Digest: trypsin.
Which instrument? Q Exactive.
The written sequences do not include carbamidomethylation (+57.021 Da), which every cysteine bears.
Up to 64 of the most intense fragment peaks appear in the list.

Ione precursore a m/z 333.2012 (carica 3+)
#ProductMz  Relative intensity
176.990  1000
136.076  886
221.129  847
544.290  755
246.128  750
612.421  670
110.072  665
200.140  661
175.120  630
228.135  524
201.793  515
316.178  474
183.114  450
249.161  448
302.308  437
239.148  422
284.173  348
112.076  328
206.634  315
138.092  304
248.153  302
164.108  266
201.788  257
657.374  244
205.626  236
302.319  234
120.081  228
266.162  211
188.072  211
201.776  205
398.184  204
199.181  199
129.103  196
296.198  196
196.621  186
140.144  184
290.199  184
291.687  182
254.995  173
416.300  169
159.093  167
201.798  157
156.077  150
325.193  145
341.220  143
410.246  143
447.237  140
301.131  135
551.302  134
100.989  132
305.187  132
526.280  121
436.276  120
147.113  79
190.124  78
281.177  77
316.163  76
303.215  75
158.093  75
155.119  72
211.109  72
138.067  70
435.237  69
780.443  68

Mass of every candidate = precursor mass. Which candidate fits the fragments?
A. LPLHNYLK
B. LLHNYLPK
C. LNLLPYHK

C (LNLLPYHK). Totals of matched b and y ions: 1 for A, 1 for B and 7 for C.

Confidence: 99%
Peak assignments: y1 (147.11) | y2 (284.17) | y3 (447.24) | y4 (544.29) | y5 (657.37) | b2 (228.14) | b3 (341.22) | y1-H2O (129.10) | y2-H2O (266.16) | y4-H2O (526.28) | b2-NH3 (211.11) | a2 (200.14) | internal PYH (398.18) | imm H (110.07) | imm Y (136.08)